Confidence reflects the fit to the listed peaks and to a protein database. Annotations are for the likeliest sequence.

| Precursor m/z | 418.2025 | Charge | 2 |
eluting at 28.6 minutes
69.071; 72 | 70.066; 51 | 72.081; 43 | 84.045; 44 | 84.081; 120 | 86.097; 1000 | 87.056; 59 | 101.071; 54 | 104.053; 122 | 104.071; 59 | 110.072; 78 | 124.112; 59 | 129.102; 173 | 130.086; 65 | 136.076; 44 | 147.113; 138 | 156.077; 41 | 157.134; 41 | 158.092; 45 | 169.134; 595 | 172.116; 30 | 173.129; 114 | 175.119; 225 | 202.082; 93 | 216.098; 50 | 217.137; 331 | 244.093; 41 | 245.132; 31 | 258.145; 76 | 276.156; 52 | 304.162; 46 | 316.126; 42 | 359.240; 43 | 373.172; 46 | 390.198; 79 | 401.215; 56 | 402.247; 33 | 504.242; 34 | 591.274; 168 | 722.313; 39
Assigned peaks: 147.113 [y1], 276.156 [y2], 390.198 [y3], 504.242 [y4], 591.274 [y5], 722.313 [y6], 245.132 [b2], 129.102 [y1-H2O], 130.086 [y1-NH3], 258.145 [y2-H2O], 373.172 [y3-NH3], 217.137 [a2], 202.082 [SN internal], 216.098 [NE-CO internal], 244.093 [NE internal], 316.126 [SNN internal], 84.045 [imm. E-H2O], 84.081 [imm. K-NH3], 86.097 [imm. L/I], 87.056 [imm. N], 104.053 [imm. M]
Call: IMSNNEK
Estimated probability: 99%
Competing matches: none in contention
Species: Staphylococcus aureus | Observed mass: 834.390 Da | Stretches of unproven order: none

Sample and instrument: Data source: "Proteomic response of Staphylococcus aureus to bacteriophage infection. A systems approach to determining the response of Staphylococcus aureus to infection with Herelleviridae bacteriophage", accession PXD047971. Source species: Staphylococcus aureus. The sample: strain: SA191REV (sequence type 239); material: cells; medium: LB. Digestion of the proteins employed trypsin. Tandem mass spectra were obtained on Q Exactive HF.